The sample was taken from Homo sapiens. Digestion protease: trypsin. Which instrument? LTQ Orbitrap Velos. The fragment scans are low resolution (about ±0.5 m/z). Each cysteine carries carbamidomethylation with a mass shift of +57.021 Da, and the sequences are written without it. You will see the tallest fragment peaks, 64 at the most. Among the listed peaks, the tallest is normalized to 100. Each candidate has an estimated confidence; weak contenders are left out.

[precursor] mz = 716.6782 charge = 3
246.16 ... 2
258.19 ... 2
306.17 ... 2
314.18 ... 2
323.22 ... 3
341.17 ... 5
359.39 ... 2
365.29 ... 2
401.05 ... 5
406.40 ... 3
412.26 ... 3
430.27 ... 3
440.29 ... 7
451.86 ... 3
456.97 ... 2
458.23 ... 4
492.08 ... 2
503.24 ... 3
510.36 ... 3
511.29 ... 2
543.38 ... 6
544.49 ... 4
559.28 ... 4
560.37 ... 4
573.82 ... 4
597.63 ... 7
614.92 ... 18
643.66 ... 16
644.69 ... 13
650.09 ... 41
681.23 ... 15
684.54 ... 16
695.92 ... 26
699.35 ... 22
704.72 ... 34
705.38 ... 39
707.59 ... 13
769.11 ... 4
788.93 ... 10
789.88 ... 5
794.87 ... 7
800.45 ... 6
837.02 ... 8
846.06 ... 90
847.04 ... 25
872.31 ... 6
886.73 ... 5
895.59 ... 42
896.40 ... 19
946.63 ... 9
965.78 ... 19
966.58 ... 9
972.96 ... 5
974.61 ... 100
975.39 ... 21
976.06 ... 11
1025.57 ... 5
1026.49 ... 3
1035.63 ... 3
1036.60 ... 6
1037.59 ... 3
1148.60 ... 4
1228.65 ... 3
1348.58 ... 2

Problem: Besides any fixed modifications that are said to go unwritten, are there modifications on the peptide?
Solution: Yes. Mods: a heavy SILAC label on R9 and a SILAC label on K21.

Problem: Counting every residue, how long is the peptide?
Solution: Its length is 21 residues.

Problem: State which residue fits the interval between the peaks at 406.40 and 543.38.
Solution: Subtraction gives 136.98, which matches the residue mass of histidine (H) (137.06).

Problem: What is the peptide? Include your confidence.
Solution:
- AEGTVNEGR[+6.0201]PESDAADHTGPK[+4.0251] (99%)

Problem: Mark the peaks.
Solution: 258.19 is b3 | 341.17 is b4-H2O | 365.29 is y7++ | 406.40 is y4 | 430.27 is a5 | 440.29 is b5-H2O | 543.38 is y5 | 573.82 is b11++ | 614.92 is y12++ | 650.09 is y19+++ | 695.92 is y13++ | 788.93 is y15++ | 800.45 is y8 | 846.06 is y16++ | 895.59 is y17++ | 965.78 is y19-H2O++ or y19-NH3++ | 974.61 is y19++ | 1228.65 is y12 | 1348.58 is b13

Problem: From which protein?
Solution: Mitochondrial assembly of ribosomal large subunit protein 1 (MALSU1, Q96EH3), residues 71 to 91.